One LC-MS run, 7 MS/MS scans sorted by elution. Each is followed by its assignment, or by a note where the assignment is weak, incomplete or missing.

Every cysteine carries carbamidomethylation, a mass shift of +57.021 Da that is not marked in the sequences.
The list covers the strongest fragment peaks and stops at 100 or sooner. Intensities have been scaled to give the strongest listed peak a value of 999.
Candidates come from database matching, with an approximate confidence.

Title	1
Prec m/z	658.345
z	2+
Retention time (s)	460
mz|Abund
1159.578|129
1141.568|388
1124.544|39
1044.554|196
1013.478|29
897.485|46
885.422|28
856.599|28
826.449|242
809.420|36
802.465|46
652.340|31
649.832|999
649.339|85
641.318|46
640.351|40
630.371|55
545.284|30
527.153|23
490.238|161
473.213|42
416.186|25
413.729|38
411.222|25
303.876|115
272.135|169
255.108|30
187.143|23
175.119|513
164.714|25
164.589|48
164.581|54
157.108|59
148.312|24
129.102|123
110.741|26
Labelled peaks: y1-H2O (157.108) | y1 (175.119) | b2-NH3 (255.108) | b2 (272.135) | y7++ (413.729) | b4-NH3 (473.213) | b4 (490.238) | precursor-H2O++ (649.339) | precursor-NH3++ (649.832) | int PP[Oxidation]GQQK (652.340) | y7-NH3 (809.420) | y7 (826.449) | b8 (885.422) | y8 (897.485) | b9 (1013.478) | y9 (1044.554) | b10-NH3 (1124.544) | b10 (1141.568) | y10 (1159.578)
Best hit: RDFAPP[Oxidation]GQQKR [70%]

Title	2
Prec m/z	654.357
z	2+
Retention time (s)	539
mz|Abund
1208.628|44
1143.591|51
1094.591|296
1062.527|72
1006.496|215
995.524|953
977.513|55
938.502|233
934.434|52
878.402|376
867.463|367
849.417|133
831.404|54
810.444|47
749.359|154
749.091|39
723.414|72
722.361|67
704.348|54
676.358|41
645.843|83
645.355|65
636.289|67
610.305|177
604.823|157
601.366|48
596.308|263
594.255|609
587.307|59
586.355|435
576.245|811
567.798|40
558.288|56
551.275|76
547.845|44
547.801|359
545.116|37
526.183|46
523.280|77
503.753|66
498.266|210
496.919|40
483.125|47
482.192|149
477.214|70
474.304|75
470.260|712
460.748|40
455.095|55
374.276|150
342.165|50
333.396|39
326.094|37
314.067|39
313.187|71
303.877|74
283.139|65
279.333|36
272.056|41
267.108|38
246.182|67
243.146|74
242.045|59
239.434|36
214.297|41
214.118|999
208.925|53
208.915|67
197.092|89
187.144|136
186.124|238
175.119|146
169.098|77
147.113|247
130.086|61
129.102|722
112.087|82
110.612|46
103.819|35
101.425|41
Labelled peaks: y1-H2O (129.102) | y1-NH3 (130.086) | y1 (147.113) | a2 (186.124) | b2-NH3 (197.092) | b2 (214.118) | y2 (246.182) | b3 (313.187) | y3 (374.276) | y9-H2O++ (460.748) | b6 (498.266) | y11++ (547.801) | y5 (586.355) | y12-NH3++ (596.308) | y12++ (604.823) | precursor-H2O++ (645.355) | precursor-NH3++ (645.843) | b8-H2O (704.348) | b8 (722.361) | y6 (723.414) | y7 (810.444) | y8 (867.463) | b10 (934.434) | y9 (938.502) | y10-H2O (977.513) | y10 (995.524) | b11 (1062.527) | y11 (1094.591) | b12-H2O (1143.591) | y12 (1208.628)
Best hit: VNVGAGSHPN[Deamidated]KVK [98%]
PTMs: deamidation on N10

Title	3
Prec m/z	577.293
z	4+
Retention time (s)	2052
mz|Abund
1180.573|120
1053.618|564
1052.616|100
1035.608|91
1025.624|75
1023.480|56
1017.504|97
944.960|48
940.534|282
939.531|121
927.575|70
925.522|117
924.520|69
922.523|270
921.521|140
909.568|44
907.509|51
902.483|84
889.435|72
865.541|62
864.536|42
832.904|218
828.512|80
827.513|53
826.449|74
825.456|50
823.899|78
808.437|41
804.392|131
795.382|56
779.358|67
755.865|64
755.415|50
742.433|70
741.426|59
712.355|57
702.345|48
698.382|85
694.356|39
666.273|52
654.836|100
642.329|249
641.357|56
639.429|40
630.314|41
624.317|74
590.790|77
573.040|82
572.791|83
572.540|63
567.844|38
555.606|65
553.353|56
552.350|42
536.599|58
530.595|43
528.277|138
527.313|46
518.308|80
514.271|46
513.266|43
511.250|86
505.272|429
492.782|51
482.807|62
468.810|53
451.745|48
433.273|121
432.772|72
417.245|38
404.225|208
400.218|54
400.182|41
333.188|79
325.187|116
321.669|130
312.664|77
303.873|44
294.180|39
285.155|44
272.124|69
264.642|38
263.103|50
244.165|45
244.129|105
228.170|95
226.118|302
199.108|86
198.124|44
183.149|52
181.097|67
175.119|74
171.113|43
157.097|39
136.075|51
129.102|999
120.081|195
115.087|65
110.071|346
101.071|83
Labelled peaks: immonium Q (101.071) | immonium H (110.071) | immonium F (120.081) | int GV-CO (129.102) | immonium Y (136.075) | int GV (157.097) | int LG (171.113) | y1 (175.119) | b2-H2O (226.118) | b2 (244.129) | int DF (263.103) | b5++ (264.642) | int DGV (272.124) | int GVQ (285.155) | y6-H2O++ (312.664) | y6++ (321.669) | y3 (333.188) | int DGVQ (400.182) | b4 (400.218) | y4 (404.225) | y8++ (451.745) | y5 (505.272) | b5-NH3 (511.250) | b5 (528.277) | y14+++ (536.599) | y15+++ (555.606) | precursor-H2O++++ (572.540) | precursor-NH3++++ (572.791) | precursor-NH3++++ isotope (573.040) | y10++ (590.790) | y6-H2O (624.317) | b6 (641.357) | y6 (642.329) | y11++ (654.836) | b7 (698.382) | b13++ (702.345) | y12++ (712.355) | y7 (755.415) | y13++ (755.865) | y14-H2O++ (795.382) | y14++ (804.392) | b15-NH3++ (823.899) | y15++ (832.904) | y8 (902.483) | y17-NH3++ (944.960) | y9 (1017.504) | y10 (1180.573)
Best hit: KDGVQLGPSDKYDFLHTAGTR via the M+1 peak [99%]
PTMs: none

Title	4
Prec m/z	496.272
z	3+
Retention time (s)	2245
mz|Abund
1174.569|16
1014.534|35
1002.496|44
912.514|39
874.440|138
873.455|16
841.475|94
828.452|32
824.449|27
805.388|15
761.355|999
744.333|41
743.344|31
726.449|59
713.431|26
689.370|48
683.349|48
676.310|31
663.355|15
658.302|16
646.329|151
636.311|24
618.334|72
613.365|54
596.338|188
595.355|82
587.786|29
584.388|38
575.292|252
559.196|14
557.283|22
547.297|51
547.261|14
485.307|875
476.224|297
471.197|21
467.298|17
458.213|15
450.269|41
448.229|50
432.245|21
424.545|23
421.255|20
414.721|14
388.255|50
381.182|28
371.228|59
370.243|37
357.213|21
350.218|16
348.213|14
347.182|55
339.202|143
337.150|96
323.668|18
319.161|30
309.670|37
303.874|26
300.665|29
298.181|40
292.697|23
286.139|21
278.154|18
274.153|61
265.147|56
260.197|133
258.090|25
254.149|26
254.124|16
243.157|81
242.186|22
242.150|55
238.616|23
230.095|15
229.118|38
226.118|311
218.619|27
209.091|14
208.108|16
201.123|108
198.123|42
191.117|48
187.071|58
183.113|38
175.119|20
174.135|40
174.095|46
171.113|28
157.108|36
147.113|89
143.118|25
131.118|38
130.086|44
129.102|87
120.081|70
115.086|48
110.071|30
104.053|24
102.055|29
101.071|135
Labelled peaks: immonium Q (101.071) | immonium E (102.055) | y1-H2O (129.102) | y1-NH3 (130.086) | int VA-CO (143.118) | y1 (147.113) | int VA (171.113) | b2++ (174.095) | int AD (187.071) | int QP-CO (198.123) | int EV-CO (201.123) | int QP (226.118) | int EV (229.118) | b3++ (238.616) | int LQ (242.150) | y2-H2O (242.186) | y4++ (243.157) | y2 (260.197) | int VAD (286.139) | b5++ (323.668) | int LQP (339.202) | b2 (347.182) | y3-H2O (370.243) | y3-NH3 (371.228) | b6++ (381.182) | y3 (388.255) | a3 (448.229) | b3-H2O (458.213) | y4-H2O (467.298) | b3 (476.224) | y4 (485.307) | a4 (547.297) | b4-H2O (557.283) | b4 (575.292) | y5-NH3 (596.338) | y5 (613.365) | a5 (618.334) | b5 (646.329) | y6 (726.449) | b6-H2O (743.344) | b6-NH3 (744.333) | b6 (761.355) | y7-NH3 (824.449) | y7 (841.475) | b7 (874.440) | y8 (912.514) | b8 (1002.496)
Best hit: RW[Trp->Kynurenin]EVADLQPQLK [90%]
PTMs: oxidation to kynurenine on W2

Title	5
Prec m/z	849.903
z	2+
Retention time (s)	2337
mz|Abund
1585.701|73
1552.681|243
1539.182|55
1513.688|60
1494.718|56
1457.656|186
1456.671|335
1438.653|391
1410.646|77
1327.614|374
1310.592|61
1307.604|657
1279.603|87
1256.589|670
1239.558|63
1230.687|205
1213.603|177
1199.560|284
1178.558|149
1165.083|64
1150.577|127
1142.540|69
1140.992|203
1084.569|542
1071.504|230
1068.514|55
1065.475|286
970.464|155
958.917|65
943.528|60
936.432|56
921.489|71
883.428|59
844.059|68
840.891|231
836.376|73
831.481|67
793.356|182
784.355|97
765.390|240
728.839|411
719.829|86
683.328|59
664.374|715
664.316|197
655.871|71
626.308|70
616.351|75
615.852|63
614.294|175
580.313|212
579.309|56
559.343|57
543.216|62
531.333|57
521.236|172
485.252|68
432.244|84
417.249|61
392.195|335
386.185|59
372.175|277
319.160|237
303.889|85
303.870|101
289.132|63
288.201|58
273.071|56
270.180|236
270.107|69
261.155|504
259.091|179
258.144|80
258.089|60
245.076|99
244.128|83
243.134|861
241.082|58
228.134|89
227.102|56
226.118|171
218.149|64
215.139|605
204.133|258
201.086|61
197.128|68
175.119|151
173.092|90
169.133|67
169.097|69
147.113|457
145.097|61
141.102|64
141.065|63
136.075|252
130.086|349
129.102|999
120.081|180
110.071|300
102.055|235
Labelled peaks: none
Best hit: no reliable match

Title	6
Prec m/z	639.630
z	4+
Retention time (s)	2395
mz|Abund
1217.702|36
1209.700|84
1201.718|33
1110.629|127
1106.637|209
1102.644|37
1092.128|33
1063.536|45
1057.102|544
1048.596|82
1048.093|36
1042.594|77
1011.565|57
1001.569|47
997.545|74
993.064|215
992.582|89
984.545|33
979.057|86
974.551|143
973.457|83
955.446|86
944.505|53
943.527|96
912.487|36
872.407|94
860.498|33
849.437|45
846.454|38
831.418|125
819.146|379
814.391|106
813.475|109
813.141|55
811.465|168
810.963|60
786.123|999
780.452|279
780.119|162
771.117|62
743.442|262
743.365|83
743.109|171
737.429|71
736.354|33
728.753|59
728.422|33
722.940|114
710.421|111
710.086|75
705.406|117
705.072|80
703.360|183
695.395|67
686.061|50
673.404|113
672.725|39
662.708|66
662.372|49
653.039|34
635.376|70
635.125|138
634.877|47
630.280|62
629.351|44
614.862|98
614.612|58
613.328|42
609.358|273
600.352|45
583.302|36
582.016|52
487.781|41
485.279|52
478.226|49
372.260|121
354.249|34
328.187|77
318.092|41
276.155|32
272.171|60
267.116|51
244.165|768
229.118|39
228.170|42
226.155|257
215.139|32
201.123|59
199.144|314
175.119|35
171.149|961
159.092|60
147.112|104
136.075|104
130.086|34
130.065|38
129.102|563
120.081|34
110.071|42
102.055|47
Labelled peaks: immonium E (102.055) | immonium H (110.071) | y1-H2O (129.102) | y1-NH3 (130.086) | y1 (147.112) | immonium W (159.092) | a2 (171.149) | b2 (199.144) | int VE-CO (201.123) | y2-H2O (226.155) | int VK (228.170) | int VE (229.118) | y2 (244.165) | b3 (328.187) | y3-H2O (354.249) | y3 (372.260) | y14+++ (582.016) | y10-H2O++ (600.352) | y10++ (609.358) | y20++++ (614.612) | y20++++ isotope (614.862) | precursor-H2O++++ (634.877) | precursor-NH3++++ (635.125) | precursor-NH3++++ isotope (635.376) | y11++ (673.404) | b17+++ (695.395) | y17+++ (710.086) | y17+++ isotope (710.421) | y12++ (722.940) | b18+++ (728.422) | b18+++ isotope (728.753) | y18+++ (743.109) | y18+++ isotope (743.442) | b19+++ (771.117) | y19+++ (786.123) | b7 (811.465) | y20+++ (819.146) | b8 (997.545) | b17++ (1042.594) | b18++ (1092.128) | y9-H2O (1102.644) | b9 (1110.629) | b10 (1209.700) | y10 (1217.702)
Best hit: VVEVIRDWLVKPIRDQHVKPK via the M+1 peak [99%]
PTMs: none

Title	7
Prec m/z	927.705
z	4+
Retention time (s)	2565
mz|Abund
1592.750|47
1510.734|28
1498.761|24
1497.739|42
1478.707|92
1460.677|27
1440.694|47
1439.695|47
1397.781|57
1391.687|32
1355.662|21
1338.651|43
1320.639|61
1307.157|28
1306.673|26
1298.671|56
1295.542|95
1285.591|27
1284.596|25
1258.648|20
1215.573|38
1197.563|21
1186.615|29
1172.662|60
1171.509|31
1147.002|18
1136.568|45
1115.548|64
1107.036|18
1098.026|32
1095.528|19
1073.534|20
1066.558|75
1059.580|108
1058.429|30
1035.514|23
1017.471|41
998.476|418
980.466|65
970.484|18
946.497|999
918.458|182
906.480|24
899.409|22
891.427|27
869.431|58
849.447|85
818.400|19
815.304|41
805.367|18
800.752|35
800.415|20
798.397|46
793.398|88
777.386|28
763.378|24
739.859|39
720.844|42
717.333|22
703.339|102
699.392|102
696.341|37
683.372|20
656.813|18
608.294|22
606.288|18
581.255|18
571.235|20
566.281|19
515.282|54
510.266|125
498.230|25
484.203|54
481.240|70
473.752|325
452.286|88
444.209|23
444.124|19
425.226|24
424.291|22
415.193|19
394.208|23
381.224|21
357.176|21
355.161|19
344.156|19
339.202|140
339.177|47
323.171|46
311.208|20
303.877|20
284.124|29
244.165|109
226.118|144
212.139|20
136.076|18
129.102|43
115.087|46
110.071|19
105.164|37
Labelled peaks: immonium H (110.071) | y1-H2O (129.102) | int PQ (226.118) | y2 (244.165) | int PAD (284.124) | int PPQ (323.171) | b3-H2O (339.202) | int PADA (355.161) | y3 (381.224) | int PPQA (394.208) | y7++ (425.226) | int PQLL (452.286) | y8++ (473.752) | int PPQAS (481.240) | int PADAE (484.203) | y4 (510.266) | b5 (515.282) | int PPIEE (566.281) | int PADAEP (581.255) | int PIEEH (606.288) | b7 (683.372) | b14++ (696.341) | y12++ (699.392) | int PPIEEH (703.339) | b15++ (739.859) | b8 (798.397) | y7 (849.447) | b9 (869.431) | y8 (946.497) | a10 (970.484) | b10-H2O (980.466) | b10 (998.476) | y9 (1059.580) | y21-H3PO4++ (1066.558) | b11 (1095.528) | y21++ (1115.548) | b24-H2O++ (1147.002) | y10 (1172.662) | y26-H3PO4++ (1306.673) | b13 (1320.639) | y26++ (1355.662) | b14 (1391.687) | y12 (1397.781) | b15 (1478.707)
Best hit: VKEASPADAEPPQASPGQGAGS[Phospho]PTPQLLPPIEEHPK [70%]; VKEASPADAEPPQASPGQGAGSPT[Phospho]PQLLPPIEEHPK [10%]
The doubt is over which residue is modified.

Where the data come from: Source organism: Homo sapiens. Enzymatic digestion was performed using trypsin. Data were collected with HCD fragmentation on Q Exactive.